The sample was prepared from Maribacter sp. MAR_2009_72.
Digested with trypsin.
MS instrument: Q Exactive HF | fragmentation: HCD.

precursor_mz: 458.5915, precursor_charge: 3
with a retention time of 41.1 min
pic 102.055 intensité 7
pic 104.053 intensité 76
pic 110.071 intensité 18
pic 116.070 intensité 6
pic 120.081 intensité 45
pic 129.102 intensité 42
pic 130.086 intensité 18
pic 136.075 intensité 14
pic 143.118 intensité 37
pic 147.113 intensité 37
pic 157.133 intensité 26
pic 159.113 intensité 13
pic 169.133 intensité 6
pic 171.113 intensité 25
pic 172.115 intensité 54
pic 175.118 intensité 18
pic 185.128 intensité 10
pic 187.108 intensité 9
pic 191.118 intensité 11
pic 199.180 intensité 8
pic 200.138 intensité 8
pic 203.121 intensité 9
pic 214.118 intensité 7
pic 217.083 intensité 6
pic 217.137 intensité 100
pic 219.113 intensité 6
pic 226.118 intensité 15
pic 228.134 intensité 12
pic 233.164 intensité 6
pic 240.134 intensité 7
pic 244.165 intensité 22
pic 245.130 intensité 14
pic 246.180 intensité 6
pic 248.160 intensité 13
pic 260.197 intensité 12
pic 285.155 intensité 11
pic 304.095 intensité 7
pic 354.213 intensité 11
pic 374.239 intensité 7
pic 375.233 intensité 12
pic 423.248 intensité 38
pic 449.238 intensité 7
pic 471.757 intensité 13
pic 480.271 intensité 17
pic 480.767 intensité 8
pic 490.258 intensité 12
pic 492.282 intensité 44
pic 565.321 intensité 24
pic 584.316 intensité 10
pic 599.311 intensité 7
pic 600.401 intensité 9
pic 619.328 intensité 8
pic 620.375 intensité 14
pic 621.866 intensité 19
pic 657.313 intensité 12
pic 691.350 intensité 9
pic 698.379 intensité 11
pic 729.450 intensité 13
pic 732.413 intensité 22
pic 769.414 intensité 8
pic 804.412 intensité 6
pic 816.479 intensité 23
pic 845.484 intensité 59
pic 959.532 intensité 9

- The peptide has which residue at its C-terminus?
  K, that is, lysine.

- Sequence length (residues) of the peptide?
  Length: 12 residues.

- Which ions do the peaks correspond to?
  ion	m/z
y1+	147.113
y2+	248.160
y4+	492.282
y5+	620.375
y7+	845.484
y7++	423.248
y8+	959.532
y8++	480.271
y10++	565.321
y11++	621.866
b2+	245.130
y1-H2O+	129.102
y1-NH3+	130.086
y2-NH3++	116.070
y8-NH3++	471.757
a2+	217.137
LG-CO internal	143.118
LG internal	171.113
LN-CO internal	200.138
PQ internal	226.118
LN internal	228.134
GLN internal	285.155
PQK internal	354.213
imm. M	104.053
imm. F	120.081

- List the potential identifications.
  MLGLNPQKPFTK, probability 0.99

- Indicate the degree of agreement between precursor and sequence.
  Since the calculated m/z is 458.5918, the error works out to -0.7 ppm.

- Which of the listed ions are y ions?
  y1, y2, y4, y5, y7, y8, y10 and y11.

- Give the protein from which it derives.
  Biotin synthase (bioB, A0A1H4KB77, Maribacter dokdonensis), residues 309 to 320.

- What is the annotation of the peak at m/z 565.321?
  That peak, m/z 565.321, is y10++: the last 10 residues (GLNPQKPFTK), charge 2+.